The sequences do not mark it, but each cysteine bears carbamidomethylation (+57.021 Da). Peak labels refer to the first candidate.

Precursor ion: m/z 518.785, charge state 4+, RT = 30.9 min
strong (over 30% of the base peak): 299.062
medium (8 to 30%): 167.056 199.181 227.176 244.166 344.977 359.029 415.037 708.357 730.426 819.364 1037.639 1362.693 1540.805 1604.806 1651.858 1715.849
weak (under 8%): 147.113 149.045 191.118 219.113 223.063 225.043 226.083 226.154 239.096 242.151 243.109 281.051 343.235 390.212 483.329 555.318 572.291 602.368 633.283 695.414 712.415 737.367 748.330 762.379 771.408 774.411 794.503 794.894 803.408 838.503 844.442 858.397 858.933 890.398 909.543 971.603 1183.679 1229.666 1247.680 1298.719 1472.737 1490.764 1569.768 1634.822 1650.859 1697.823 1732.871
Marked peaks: 147.113 is y1 | 602.368 is y5 | 730.426 is y6 | 971.603 is y8 | 1247.680 is y10 | 1490.764 is y12 | 1604.806 is y13 | 1732.871 is y14 | 227.176 is b2 | 712.415 is y6-H2O | 1183.679 is y10-CH4SO | 1229.666 is y10-H2O | 737.367 is y12-NH3++ | 1540.805 is y13-CH4SO | 1715.849 is y14-NH3 | 199.181 is a2
Plausible peptides:
* LLIQNQDEM[Oxidation]IKQGRLEK	99%
Modifications: oxidation on M9; Intensity explained: 21%; Bonds covered: 9 of 16; Protein: ADP/ATP translocase (PET9, Q5A516); Protein's organism: Candida albicans; Neutral mass: 2071.111 Da; Order taken from the database: Q6-D7, E8-M9, I10-K11, G13-E16
Another precursor seems to contribute: KAGIIPDVPK (2+), giving 244.166 is y2 | 343.235 is y3 | 483.329 is b5 | 555.318 is y5 | 695.414 is b7 | 838.503 is y8 | 909.543 is y9

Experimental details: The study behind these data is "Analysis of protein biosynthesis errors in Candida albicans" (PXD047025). Sample species: Candida albicans. Sample conditions: strain: T0; genotype: wild type; material: cells; medium: YPD; time: exponential phase (OD 1.0-1.5). For digestion, trypsin was used. Instrument | Q Exactive.